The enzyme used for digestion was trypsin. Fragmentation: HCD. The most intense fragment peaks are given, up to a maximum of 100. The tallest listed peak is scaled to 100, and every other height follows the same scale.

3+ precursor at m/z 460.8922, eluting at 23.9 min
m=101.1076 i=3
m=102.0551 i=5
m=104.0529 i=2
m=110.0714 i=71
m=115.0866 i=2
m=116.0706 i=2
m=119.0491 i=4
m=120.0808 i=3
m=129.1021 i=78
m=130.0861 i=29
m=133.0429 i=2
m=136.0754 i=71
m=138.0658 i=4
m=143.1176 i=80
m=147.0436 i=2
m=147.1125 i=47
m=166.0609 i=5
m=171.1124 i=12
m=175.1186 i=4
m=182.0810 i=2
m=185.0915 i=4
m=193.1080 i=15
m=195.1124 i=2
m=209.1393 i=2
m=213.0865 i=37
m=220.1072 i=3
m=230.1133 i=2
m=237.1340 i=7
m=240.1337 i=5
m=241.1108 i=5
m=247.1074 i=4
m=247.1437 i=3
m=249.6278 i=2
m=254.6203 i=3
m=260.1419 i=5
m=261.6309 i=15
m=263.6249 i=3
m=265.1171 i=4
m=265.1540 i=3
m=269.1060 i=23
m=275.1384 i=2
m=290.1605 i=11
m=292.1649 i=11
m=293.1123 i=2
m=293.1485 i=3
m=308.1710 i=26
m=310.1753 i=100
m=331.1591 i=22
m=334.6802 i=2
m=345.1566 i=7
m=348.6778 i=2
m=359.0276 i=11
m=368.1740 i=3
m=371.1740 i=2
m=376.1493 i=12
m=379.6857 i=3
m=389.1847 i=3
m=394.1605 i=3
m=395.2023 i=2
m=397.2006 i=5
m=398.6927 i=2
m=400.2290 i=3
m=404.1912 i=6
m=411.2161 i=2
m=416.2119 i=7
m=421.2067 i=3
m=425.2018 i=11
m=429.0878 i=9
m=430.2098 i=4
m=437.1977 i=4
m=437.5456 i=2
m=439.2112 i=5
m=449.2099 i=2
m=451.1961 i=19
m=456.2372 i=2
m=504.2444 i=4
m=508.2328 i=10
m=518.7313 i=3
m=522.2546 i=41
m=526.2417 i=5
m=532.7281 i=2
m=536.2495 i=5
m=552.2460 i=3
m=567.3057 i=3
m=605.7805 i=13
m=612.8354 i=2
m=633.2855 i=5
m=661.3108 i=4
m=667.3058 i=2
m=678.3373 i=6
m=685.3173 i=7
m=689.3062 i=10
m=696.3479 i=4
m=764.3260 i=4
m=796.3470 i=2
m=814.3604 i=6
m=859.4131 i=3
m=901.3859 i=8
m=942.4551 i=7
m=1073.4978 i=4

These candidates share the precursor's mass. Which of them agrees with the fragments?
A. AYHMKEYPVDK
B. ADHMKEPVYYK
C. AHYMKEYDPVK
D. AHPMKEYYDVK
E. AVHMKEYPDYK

The answer is E. The matched b and y ions number 1 for A, 3 for B, 1 for C, 2 for D and 20 for E.

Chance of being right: 0.99
Ions assigned:
101.1076: Imm-K
102.0551: Imm-E
104.0529: Imm-M
110.0714: Imm-H
129.1021: y(1)-18
130.0861: y(1)-17
136.0754: Imm-Y
143.1176: a(2)
147.1125: y(1)
171.1124: b(2)
185.0915: internal PD-28
209.1393: internal VH-28
213.0865: internal PD
220.1072: b(4)(2+)
237.1340: internal VH
241.1108: internal HM-28
260.1419: internal MK
261.6309: y(4)(2+)
265.1171: internal EY-28
269.1060: internal HM
290.1605: b(3)-18
292.1649: y(2)-18
293.1123: internal EY
293.1485: y(2)-17
308.1710: b(3)
310.1753: y(2)
348.6778: b(6)(2+)
368.1740: internal VHM
371.1740: internal MKE-18
376.1493: internal YPD
389.1847: internal MKE
397.2006: internal HMK
404.1912: y(9)(3+)
411.2161: a(4)
421.2067: internal KEY
425.2018: y(3)
430.2098: b(7)(2+)
439.2112: b(4)
504.2444: y(4)-18
522.2546: y(4)
526.2417: internal HMKE
536.2495: b(9)(2+)
552.2460: internal MKEY
567.3057: b(5)
605.7805: y(9)(2+)
667.3058: y(5)-18
678.3373: b(6)-18
685.3173: y(5)
696.3479: b(6)
796.3470: y(6)-18
814.3604: y(6)
859.4131: b(7)
942.4551: y(7)
1073.4978: y(8)